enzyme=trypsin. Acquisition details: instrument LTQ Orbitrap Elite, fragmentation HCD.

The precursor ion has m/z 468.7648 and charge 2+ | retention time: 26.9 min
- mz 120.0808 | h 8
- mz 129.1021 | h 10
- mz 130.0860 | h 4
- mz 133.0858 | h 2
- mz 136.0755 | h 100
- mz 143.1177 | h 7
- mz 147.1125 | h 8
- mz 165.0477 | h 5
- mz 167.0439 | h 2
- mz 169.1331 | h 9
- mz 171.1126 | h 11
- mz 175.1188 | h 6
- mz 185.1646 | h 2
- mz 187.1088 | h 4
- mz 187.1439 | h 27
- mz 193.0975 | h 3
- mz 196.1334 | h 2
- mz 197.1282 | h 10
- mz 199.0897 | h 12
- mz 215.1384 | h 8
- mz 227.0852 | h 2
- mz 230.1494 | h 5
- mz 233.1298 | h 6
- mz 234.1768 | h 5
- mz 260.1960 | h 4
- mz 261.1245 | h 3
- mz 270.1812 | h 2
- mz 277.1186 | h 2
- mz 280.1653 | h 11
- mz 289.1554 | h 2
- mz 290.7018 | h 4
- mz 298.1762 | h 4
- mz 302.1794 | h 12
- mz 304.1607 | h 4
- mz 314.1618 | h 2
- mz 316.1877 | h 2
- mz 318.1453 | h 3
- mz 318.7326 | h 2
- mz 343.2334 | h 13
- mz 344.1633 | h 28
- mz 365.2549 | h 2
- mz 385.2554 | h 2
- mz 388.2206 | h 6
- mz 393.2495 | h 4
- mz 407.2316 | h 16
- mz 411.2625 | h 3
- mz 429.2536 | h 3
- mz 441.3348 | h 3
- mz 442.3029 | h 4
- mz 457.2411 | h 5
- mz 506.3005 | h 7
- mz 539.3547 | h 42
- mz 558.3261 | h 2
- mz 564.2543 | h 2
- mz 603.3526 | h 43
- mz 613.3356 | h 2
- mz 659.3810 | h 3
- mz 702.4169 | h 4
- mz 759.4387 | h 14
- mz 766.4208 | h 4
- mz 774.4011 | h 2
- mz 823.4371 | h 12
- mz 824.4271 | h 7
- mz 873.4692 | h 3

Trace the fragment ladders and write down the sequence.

Precursor m/z = 468.7648, charge = 2+, neutral mass = 935.515 Da.

y series, read from the C-terminus, starting from water plus a proton (19.018):
y1 147.1125: +128.0947 = K
y2 260.1960: +113.0835 = L/I
y3 407.2316: +147.0356 = M(+15.99)
y4 506.3005: +99.0689 = V
y5 603.3526: +97.0521 = P
y6 766.4208: +163.0682 = Y
y7 823.4371: +57.0163 = G
Going from the last y ion to the whole peptide (MH+): 113.09 = L/I

The peptide in the match is IGYPVM[+15.9949]IK, at 935.515 Da by calculation. Telling L from I takes more than these masses.

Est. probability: 99%
Labelled peaks:
* 136.0755 = Imm-Y
* 603.3526 = y5
* 539.3547 = y5-CH4SO
* 344.1633 = int(PVM[+15.9949])
* 407.2316 = y3
* 759.4387 = y7-CH4SO
* 343.2334 = y3-CH4SO
* 823.4371 = y7
* 302.1794 = y5++
* 171.1126 = b2
* 197.1282 = int(PV)
* 129.1021 = y1-H2O
* 169.1331 = int(PV-CO)
* 147.1125 = y1
* 143.1177 = a2
* 506.3005 = y4
* 233.1298 = int(YP-CO)
* 260.1960 = y2
* 702.4169 = y6-CH4SO
* 130.0860 = y1-NH3
* 442.3029 = y4-CH4SO
* 766.4208 = y6
* 261.1245 = int(YP)
* 318.1453 = int(GYP)
* 270.1812 = y5-CH4SO++
* 613.3356 = b6-CH4SO